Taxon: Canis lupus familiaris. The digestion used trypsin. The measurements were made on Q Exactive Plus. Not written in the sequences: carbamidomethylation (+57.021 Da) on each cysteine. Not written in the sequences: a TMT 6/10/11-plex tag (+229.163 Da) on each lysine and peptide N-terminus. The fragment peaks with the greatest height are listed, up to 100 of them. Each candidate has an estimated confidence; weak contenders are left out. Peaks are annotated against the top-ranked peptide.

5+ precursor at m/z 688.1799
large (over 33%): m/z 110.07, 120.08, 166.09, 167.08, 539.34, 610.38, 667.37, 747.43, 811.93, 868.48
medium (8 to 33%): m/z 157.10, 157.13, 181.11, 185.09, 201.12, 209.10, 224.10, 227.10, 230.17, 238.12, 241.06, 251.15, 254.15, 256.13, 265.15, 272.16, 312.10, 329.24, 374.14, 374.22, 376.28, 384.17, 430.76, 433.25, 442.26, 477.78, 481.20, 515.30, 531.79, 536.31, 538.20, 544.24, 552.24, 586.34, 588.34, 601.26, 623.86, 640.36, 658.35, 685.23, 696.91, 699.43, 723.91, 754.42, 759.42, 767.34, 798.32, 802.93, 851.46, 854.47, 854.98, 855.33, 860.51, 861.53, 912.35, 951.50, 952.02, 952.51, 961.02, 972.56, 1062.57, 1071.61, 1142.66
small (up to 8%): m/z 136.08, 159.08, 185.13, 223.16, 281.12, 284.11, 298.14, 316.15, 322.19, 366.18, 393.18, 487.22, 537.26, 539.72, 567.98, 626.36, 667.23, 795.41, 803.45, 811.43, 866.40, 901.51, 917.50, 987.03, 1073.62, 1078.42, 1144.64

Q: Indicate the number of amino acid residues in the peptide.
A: Residues: 29.

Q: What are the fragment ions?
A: 376.28 y1 +K, 539.34 y2 +Y, 610.38 y3 +A, 747.43 y4 +H, 374.22 y4++, 860.51 y5 +L, 430.76 y5++, 1062.57 y7 +SD, 531.79 y7++, 588.34 y8++ +L, 623.86 y9++ +A, 667.37 y10++ +S, 723.91 y11++ +L, 759.42 y12++ +A, 802.93 y13++ +S, 851.46 y14++ +P, 567.98 y14+++, 329.24 b1 +V, 515.30 b3 +AD, 586.34 b4 +A, 699.43 b5 +L, 901.51 b7 +TT, 972.56 b8 +A, 1071.61 b9 +V, 1142.66 b10 +A, 640.36 b11++ +H, 696.91 b12++ +L, 754.42 b13++ +D, 811.93 b14++ +D, 868.48 b15++ +L, 658.35 y10-H2O++, 951.50 b17-H2O++, 987.03 b18-H2O++, 157.10 internal-PS-CO, 157.13 internal-AL-CO, 159.08 internal-SA, 167.08 internal-PS-H2O, 181.11 internal-AH-CO, 185.09 internal-PS, 185.13 internal-AL, 201.12 internal-LS, 209.10 internal-AH, 223.16 internal-HL-CO, 238.12 internal-PSA-H2O, 251.15 internal-HL, 254.15 internal-TAV-H2O, 256.13 internal-PSA, 272.16 internal-TAV, 298.14 internal-LSD-H2O, 316.15 internal-LSD, 322.19 internal-AHL, 366.18 internal-HLD, 481.20 internal-HLDD, 110.07 imm H, 136.08 imm Y, 230.17 cleaved tag

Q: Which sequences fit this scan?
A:
1) VADALTTAVAHLDDLPSALSALSDLHAYK, 99%

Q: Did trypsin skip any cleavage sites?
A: None were missed.

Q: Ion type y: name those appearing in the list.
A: y1, y2, y3, y4, y5, y7, y8, y9, y10, y11, y12, y13 and y14.